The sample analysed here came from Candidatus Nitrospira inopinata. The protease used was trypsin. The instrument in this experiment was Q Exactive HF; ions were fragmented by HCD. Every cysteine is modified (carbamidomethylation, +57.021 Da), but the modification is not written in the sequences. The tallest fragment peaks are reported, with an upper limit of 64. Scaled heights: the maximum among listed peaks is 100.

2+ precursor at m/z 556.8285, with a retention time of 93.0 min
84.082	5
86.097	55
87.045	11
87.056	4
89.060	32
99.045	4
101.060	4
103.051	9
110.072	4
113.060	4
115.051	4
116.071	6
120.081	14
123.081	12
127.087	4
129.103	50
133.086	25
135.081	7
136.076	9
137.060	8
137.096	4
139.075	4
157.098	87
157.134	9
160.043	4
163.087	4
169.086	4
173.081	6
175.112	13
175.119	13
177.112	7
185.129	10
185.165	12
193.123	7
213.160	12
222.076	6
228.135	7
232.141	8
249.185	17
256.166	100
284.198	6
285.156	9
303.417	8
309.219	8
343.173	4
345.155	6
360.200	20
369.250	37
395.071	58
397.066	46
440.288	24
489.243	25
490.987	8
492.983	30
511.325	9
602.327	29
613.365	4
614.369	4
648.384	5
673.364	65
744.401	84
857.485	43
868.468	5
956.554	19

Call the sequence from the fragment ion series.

The neutral mass calculated from the precursor m/z 556.8285 and charge 2+ is 1111.642 Da.

y ladder, starting at 19.018 for water plus a proton, read from the C-terminus:
y1 175.119: +156.101 = R
y2 232.141: +57.022 = G
y3 360.200: +128.059 = Q
y4 489.243: +129.043 = E
y5 602.327: +113.084 = L/I
y6 673.364: +71.037 = A
y7 744.401: +71.037 = A
y8 857.485: +113.084 = L/I
y9 956.554: +99.069 = V
From the final y ion to the whole peptide (MH+): 156.10 = possibly R, or G + V (order not shown)

For the b series, read from the N-terminus and start from a proton (1.007):
b? 157.098: +156.091 = possibly R, or G + V (order not shown)
b? 256.166: +99.068 = V
b? 369.250: +113.084 = L/I
b? 440.288: +71.038 = A
b? 511.325: +71.037 = A

That gives (156.091 Da)VLAALEQGR; these steps do not settle the rest. Leu and Ile weigh the same, so both are written L.

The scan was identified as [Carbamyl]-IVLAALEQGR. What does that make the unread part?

[Carbamyl]-I accounts for the 156.091 gap (calc. 156.090).
The peptide's calculated mass is 1111.635 Da.

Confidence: 90%
Matched peaks: 86.097 is Imm-L/I | 129.103 is a1 | 157.098 is b1 | 157.134 is internal-LA-CO | 175.119 is y1 | 185.129 is internal-LA | 185.165 is internal-VL-CO | 213.160 is internal-VL | 232.141 is y2 | 256.166 is b2 | 284.198 is internal-VLA | 343.173 is y3-NH3 | 360.200 is y3 | 369.250 is b3 | 440.288 is b4 | 489.243 is y4 | 511.325 is b5 | 602.327 is y5 | 673.364 is y6 | 744.401 is y7 | 857.485 is y8 | 956.554 is y9